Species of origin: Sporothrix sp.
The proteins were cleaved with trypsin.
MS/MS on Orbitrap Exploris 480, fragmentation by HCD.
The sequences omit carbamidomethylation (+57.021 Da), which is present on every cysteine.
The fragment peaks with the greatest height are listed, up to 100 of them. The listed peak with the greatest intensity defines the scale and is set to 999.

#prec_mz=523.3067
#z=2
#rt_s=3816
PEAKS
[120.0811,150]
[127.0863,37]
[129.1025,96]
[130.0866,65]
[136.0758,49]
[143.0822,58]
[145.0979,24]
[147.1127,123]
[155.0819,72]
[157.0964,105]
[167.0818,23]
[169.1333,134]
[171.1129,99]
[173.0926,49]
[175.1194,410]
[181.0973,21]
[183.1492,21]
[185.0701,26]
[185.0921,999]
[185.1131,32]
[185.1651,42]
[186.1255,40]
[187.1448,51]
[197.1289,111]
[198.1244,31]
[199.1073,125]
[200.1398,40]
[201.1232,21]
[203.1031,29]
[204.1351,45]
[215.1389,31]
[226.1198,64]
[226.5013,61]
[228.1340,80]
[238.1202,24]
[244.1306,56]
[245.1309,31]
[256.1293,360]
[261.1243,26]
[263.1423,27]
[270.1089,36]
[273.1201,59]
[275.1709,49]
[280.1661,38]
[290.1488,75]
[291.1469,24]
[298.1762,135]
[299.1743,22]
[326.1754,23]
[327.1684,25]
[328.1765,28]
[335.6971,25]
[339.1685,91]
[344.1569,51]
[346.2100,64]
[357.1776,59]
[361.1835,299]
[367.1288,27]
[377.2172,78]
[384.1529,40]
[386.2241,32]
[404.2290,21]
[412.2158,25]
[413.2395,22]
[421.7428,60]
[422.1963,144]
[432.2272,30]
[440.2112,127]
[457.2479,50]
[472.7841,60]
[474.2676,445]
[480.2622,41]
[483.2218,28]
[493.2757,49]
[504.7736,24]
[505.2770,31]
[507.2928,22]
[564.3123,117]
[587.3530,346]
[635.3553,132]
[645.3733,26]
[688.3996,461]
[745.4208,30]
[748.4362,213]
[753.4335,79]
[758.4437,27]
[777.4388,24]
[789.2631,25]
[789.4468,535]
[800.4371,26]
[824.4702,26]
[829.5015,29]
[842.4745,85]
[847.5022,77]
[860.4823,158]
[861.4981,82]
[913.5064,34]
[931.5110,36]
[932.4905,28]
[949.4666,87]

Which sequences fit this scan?
TPVLAAFAAGK [almost certain, 99%]

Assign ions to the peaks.
748.4362	y8+
120.0811	immonium F
298.1762	b3+
635.3553	y7+
199.1073	b2+
147.1127	y1+
564.3123	y6+
171.1129	a2+
129.1025	y1-H2O+
842.4745	b9+
753.4335	b8-H2O+
847.5022	y9+
130.0866	y1-NH3+
346.2100	y4+
472.7841	y10++
275.1709	y3+
493.2757	y5+
204.1351	y2+
186.1255	y2-H2O+
280.1661	b3-H2O+
824.4702	b9-H2O+
181.0973	b2-H2O+

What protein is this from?
Actin-related protein 4 (ARP4, A0ABP0AR30, Sporothrix eucalyptigena), residues 189 to 199; the same sequence is also encoded elsewhere (other genes: 1).

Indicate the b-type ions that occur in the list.
b2, b3 and b9.

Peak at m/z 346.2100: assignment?
For m/z 346.2100, the assignment is y4+: the last 4 residues (AAGK), charge 1+.